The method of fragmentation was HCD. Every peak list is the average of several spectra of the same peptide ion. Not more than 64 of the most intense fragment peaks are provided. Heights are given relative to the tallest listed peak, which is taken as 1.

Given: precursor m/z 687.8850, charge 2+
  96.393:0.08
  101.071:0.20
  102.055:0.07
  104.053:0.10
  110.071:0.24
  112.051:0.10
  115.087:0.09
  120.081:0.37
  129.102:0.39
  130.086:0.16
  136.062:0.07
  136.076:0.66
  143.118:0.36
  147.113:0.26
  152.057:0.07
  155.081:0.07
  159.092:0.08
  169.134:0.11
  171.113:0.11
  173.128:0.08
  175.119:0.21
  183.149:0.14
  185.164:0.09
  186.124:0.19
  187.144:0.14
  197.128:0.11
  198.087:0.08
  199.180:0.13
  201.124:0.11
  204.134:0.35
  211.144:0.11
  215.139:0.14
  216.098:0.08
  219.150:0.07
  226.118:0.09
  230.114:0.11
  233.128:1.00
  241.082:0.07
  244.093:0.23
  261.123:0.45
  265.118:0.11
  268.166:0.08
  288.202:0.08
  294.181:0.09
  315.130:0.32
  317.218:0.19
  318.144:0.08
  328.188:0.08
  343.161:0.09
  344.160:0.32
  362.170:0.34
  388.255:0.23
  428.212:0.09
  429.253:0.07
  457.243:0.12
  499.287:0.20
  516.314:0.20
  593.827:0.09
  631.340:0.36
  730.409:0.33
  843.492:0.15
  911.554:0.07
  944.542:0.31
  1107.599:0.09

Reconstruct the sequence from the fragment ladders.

Charge 2+ and m/z 687.8850 put the neutral mass of the precursor at 1373.755 Da.

y-ion ladder, read starting at the C-terminus, from H2O plus a proton (19.018):
y1 147.113: +128.095 = K
y2 204.134: +57.021 = G
y3 317.218: +113.084 = L/I
y4 388.255: +71.037 = A
y5 516.314: +128.059 = Q
y6 631.340: +115.026 = possibly D
y7 730.409: +99.069 = V
y8 843.492: +113.083 = L/I
y9 944.542: +101.050 = T
y10 1107.599: +163.057 = Y
Beyond the last y ion, up to the whole peptide (MH+): 267.16 = residues left unassigned

b series, N-terminal residue first, counted from a proton (1.007):
b2 171.113: +170.106 = a mass that would fit A + V, or G + L/I
b3 268.166: +97.053 = P

So far the sequence reads <170.106>PYTLV<115.026>QALGK, with masses in place of the unread parts. L is written for L/I.

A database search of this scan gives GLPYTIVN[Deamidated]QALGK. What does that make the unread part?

170.106 Da is GL, whose residues add up to 170.106.
115.026 Da is N[Deamidated], whose residues add up to 115.027.
Peptide mass: 1373.755 Da (calculated).

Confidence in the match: 0.99
Explained peaks:
  136.076 imm. Y
  129.102 y1-18
  631.340 y6
  143.118 a2
  204.134 y2
  362.170 internal-PYT
  730.409 y7
  315.130 internal-N[Deamidated]QA
  344.160 internal-PYT-18
  944.542 y9
  147.113 y1
  388.255 y4
  516.314 y5
  101.071 imm. Q
  499.287 y5-17
  317.218 y3
  186.124 y2-18
  130.086 y1-17
  843.492 y8
  171.113 b2
  428.212 internal-N[Deamidated]QAL
  593.827 y11-18^2
  1107.599 y10
  343.161 internal-VN[Deamidated]Q
  268.166 b3
  328.188 internal-IVN[Deamidated]